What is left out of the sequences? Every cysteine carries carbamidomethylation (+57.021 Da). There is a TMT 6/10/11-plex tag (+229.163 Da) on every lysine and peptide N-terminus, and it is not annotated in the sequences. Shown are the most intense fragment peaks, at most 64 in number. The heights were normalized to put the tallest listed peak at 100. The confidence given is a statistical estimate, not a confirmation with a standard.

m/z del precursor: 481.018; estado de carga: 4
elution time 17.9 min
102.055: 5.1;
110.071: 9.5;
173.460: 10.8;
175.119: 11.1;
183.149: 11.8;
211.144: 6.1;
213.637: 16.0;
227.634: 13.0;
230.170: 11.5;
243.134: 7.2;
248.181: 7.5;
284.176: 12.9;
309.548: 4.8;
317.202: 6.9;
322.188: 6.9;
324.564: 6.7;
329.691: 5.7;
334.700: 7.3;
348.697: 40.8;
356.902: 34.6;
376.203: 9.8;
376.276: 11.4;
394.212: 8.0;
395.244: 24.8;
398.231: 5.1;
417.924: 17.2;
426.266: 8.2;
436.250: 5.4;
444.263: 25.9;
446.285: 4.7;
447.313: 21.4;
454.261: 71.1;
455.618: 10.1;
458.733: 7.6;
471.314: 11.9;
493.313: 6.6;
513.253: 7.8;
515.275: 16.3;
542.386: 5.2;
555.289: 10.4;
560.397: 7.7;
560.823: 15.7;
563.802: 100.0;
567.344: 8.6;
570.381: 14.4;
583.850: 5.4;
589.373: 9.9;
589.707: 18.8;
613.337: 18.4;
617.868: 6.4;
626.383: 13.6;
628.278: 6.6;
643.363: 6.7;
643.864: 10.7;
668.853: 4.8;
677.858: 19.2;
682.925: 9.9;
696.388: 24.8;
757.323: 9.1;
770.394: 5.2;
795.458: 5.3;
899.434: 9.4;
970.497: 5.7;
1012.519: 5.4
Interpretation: SHLEVPLEENVNRR, 99%
Formula: C79[13C]4H138N25[15N]O26; Monoisotopic mass: 1920.0380 Da; Intensity explained: 56%; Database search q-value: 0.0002; Species: Homo sapiens; Observed mass: 1920.043 Da; Order not shown by the fragments: N10-R13
Matched peaks: imm E = 102.055; imm H = 110.071; y1 = 175.119; PL-CO internal = 183.149; PL internal = 211.144; b2^2 = 227.634; cleaved tag = 230.170; LE internal = 243.134; b3^2 = 284.176; b1 = 317.202; y5^2 = 329.691; b4^2 = 348.697; y9^3 = 376.203; y6^2 = 394.212; b5^2 = 398.231; a2 = 426.266; b2-H2O = 436.250; b2 = 454.261; y7^2 = 458.733; y8^2 = 515.275; y9-NH3^2 = 555.289; y9^2 = 563.802; b3 = 567.344; y10^2 = 613.337; y11-H2O^2 = 668.853; y11^2 = 677.858; b4 = 696.388; y6-NH3 = 770.394; b5 = 795.458; y7-NH3 = 899.434; y8-NH3 = 1012.519

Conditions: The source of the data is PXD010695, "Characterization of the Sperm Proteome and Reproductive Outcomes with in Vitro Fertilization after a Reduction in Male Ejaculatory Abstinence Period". Source species: Homo sapiens. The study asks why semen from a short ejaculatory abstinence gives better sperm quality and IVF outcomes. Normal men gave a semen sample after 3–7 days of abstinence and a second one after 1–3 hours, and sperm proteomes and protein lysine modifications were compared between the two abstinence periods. The peptides come from proteins digested with trypsin. Run on Orbitrap Fusion, fragmented with HCD.